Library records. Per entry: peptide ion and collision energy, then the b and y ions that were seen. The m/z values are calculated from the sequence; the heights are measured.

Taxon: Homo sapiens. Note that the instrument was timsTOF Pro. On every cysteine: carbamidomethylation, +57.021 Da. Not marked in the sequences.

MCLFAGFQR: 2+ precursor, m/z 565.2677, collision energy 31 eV
292.078 / 29 "b2"
303.178 / 12 "y2"
405.162 / 25 "b3"
450.246 / 8 "y3"
507.267 / 34 "y4"
552.231 / 14 "b4"
578.305 / 78 "y5"
623.268 / 2 "b5"
725.373 / 100 "y6"
838.457 / 56 "y7"
998.488 / 18 "y8"

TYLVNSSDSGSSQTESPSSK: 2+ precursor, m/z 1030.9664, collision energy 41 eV
378.202 / 72 "b3"
418.230 / 40 "y4"
477.271 / 100 "b4"
505.262 / 56 "y5"
591.314 / 23 "b5"
634.304 / 55 "y6"
678.346 / 45 "b6"
735.352 / 50 "y7"
765.378 / 16 "b7"
863.411 / 41 "y8"
880.405 / 50 "b8"
950.443 / 39 "y9"
1024.458 / 47 "b10"
1037.475 / 44 "y10"
1094.496 / 11 "y11"
1111.490 / 9 "b11"
1181.528 / 37 "y12"
1296.555 / 10 "y13"
1383.587 / 39 "y14"
1556.671 / 9 "b15"
1584.662 / 42 "y16"

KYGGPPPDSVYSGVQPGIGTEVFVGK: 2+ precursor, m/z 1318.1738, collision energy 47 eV
292.166 / 32 "b2"
450.271 / 68 "y4"
503.261 / 29 "b5"
549.340 / 32 "y5"
600.314 / 100 "b6"
779.430 / 39 "y7"
812.394 / 49 "b8"
836.451 / 51 "y8"
998.494 / 54 "b10"
1103.609 / 43 "y11"
1161.557 / 25 "b11"
1248.589 / 39 "b12"
1532.738 / 33 "b15"

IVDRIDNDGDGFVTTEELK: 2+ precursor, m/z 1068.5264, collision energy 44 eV
260.197 / 61 "y2"
389.239 / 100 "y3"
518.282 / 62 "y4"
597.372 / 62 "b5"
619.330 / 54 "y5"
712.399 / 85 "b6"
720.377 / 68 "y6"
819.446 / 34 "y7"
941.469 / 39 "b8"
966.514 / 77 "y8"
1023.536 / 18 "y9"
1113.517 / 49 "b10"
1138.563 / 38 "y10"
1170.539 / 58 "b11"
1317.607 / 32 "b12"

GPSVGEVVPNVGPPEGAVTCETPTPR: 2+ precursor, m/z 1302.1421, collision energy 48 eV
470.272 / 67 "y4"
626.314 / 100 "b7"
725.383 / 66 "b8"
860.393 / 87 "y7"
1035.547 / 15 "b11"
1092.568 / 16 "b12"
1317.610 / 69 "y12"
1414.663 / 15 "y13"

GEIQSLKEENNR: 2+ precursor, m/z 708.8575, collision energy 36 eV
300.155 / 21 "b3"
403.205 / 28 "y3"
428.214 / 23 "b4"
515.246 / 27 "b5"
532.247 / 100 "y4"
628.330 / 38 "b6"
661.290 / 32 "y5"
789.385 / 61 "y6"
885.468 / 27 "b8"
902.469 / 28 "y7"
989.501 / 49 "y8"
1014.510 / 5 "b9"
1117.560 / 49 "y9"
1128.553 / 12 "b10"
1230.644 / 13 "y10"

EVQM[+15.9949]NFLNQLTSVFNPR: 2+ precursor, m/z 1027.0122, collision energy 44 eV
272.172 / 84 "y2"
357.177 / 50 "b3"
386.215 / 87 "y3"
504.212 / 52 "b4"
533.283 / 100 "y4"
618.255 / 34 "b5"
632.352 / 23 "y5"
719.383 / 30 "y6"
765.324 / 34 "b6"
820.431 / 60 "y7"
878.408 / 29 "b7"
933.515 / 60 "y8"
992.451 / 77 "b8"
1061.574 / 21 "y9"
1120.509 / 51 "b9"
1175.617 / 51 "y10"
1233.593 / 9 "b10"
1288.701 / 26 "y11"
1334.641 / 23 "b11"
1549.812 / 56 "y13"

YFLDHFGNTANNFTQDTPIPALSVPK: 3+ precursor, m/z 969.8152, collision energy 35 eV
430.266 / 50 "y4"
461.292 / 57 "y9++"
539.250 / 21 "b4"
543.350 / 56 "y5"
583.767 / 21 "b10++"
640.788 / 24 "b11++"
676.309 / 43 "b5"
711.440 / 10 "y7"
771.344 / 56 "b13++"
814.438 / 71 "y15++"
821.868 / 43 "b14++"
880.399 / 54 "b7"
885.897 / 58 "b15++"
921.577 / 100 "y9"
943.411 / 74 "b16++"
957.502 / 65 "y18++"
993.935 / 86 "b17++"
994.442 / 52 "b8"
1022.624 / 10 "y10"
1042.461 / 48 "b18++"
1099.003 / 42 "b19++"
1137.651 / 23 "y11"
1147.529 / 47 "b20++"
1166.526 / 69 "b10"
1183.048 / 43 "b21++"
1265.710 / 11 "y12"
1280.569 / 39 "b11"
1332.640 / 68 "b24++"
1366.758 / 68 "y13"
1541.681 / 42 "b13"

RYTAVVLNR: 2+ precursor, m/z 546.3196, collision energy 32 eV
289.162 / 29 "y2"
402.246 / 23 "y3"
421.219 / 28 "b3"
492.257 / 22 "b4"
501.314 / 60 "y4"
591.325 / 100 "b5"
600.383 / 6 "y5"
671.420 / 38 "y6"
690.393 / 12 "b6"
772.468 / 33 "y7"
803.477 / 24 "b7"
917.520 / 19 "b8"
935.531 / 31 "y8"

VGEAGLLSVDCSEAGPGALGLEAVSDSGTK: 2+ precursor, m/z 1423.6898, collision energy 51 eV
305.182 / 81 "y3"
392.214 / 100 "y4"
507.241 / 29 "y5"
527.282 / 63 "b6"
594.273 / 73 "y6"
640.366 / 49 "b7"
693.341 / 31 "y7"
764.378 / 60 "y8"
826.467 / 38 "b9"
893.421 / 58 "y9"
941.494 / 62 "b10"
1006.505 / 63 "y10"
1063.527 / 27 "y11"
1101.525 / 48 "b11"
1188.557 / 26 "b12"
1247.648 / 13 "y13"
1317.599 / 70 "b13"
1388.636 / 12 "b14"
1445.658 / 12 "b15"
1458.743 / 30 "y16"